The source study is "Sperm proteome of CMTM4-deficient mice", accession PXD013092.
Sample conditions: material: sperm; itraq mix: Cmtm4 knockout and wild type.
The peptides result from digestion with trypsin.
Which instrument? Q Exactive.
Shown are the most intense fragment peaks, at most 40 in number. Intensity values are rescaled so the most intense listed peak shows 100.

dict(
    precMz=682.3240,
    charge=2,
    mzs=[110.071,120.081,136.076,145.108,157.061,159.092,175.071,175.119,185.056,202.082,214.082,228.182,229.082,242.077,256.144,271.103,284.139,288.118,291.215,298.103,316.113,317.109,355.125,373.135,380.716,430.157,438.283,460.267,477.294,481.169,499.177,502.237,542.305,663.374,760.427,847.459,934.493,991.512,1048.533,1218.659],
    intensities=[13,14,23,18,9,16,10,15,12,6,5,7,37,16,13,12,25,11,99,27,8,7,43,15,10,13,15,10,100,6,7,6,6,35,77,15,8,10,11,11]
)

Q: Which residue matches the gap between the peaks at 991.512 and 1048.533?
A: Gap of 57.021 observed, consistent with residue mass 57.021 for glycine (G).

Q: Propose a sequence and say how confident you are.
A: (ac)-ADSGGSSPWWK(itraq4) (confidence 99%)

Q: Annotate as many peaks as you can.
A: cleaved tag 145.108, int SS-H2O 157.061, imm W 159.092, int SS 175.071, int SGG 202.082, b_2 229.082, int PW-CO 256.144, int PW 284.139, a_3 288.118, y_1 291.215, b_3-H2O 298.103, b_3 316.113, int DSGG 317.109, b_4-H2O 355.125, b_4 373.135, b_5 430.157, y_2-NH3 460.267, y_2 477.294, b_6-H2O 499.177, y_3 663.374, y_4 760.427, y_5 847.459, y_6 934.493, y_7 991.512, y_8 1048.533

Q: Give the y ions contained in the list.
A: y1, y2, y3, y4, y5, y6, y7 and y8.

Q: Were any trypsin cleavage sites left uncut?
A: Count: 0.

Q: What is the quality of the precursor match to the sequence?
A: Calculated m/z: 682.3236; error: +0.6 ppm.